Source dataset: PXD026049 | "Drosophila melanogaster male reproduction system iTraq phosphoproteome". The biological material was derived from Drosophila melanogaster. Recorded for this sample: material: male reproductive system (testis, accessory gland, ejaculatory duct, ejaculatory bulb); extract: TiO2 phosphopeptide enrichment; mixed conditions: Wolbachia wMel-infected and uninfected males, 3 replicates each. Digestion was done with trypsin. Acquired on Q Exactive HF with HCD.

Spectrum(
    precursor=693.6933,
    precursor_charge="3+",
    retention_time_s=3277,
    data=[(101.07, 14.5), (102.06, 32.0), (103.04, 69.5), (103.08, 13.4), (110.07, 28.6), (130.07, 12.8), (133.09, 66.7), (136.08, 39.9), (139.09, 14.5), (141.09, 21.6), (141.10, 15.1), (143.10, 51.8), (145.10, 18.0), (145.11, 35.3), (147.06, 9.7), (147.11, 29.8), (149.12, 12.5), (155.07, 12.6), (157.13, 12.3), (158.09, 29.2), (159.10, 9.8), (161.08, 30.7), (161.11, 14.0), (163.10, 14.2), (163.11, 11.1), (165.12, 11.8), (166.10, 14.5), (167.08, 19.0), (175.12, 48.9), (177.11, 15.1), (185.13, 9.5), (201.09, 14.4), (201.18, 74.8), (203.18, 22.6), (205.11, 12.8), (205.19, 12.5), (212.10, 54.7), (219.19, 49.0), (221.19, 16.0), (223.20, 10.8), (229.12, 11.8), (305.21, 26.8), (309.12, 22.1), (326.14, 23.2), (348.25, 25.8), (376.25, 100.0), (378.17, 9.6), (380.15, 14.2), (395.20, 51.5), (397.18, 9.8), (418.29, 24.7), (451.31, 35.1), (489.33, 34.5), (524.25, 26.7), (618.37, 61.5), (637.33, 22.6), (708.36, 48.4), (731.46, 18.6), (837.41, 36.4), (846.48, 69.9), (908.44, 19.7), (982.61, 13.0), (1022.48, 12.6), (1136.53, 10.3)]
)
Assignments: 175.12 y(1); 395.20 y(3); 524.25 y(4); 637.33 y(5); 708.36 y(6); 837.41 y(7); 908.44 y(8); 1022.48 y(9); 1136.53 y(10); 376.25 b(1); 489.33 b(2); 618.37 b(3); 731.46 b(4); 846.48 b(5); 158.09 y(1)-17; 161.08 y(2)-17(2+); 378.17 y(3)-17; 348.25 a(1); 157.13 int. AI-28; 185.13 int. AI; 201.09 int. AE; 212.10 int. PN; 229.12 int. LD; 326.14 int. PNN; 397.18 int. PNNA; 102.06 E immonium; 136.08 Y immonium; 305.21 cleaved tag
Ranked matches:
#1 [+304.2054]-ALELDPNNAEAIEGYR 99%
Error: -0.3 ppm
Share of listed intensity explained: 51%
From protein: Stress-induced-phosphoprotein 1 (Stip1, Q9VPN5)
Protein positions: 404-419
Species: Drosophila melanogaster
Order not fixed by the main ion series: G14-Y15